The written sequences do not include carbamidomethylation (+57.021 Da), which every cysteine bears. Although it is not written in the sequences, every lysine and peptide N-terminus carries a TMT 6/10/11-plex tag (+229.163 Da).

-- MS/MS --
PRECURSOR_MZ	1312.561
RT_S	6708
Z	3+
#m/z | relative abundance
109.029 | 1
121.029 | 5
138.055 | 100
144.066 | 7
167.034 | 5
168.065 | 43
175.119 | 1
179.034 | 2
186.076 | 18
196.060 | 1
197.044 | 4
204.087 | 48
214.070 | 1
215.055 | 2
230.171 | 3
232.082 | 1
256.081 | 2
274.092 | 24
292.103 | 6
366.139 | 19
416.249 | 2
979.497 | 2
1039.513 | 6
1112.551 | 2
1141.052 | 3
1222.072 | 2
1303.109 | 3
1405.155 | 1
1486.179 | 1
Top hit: no confident match
Neutral mass: 3934.661 Da

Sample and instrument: The specimen is from Canis lupus familiaris. Sample details: material: cerebrospinal fluid. The digest was prepared with trypsin. Measurements were performed with Q Exactive Plus as the instrument.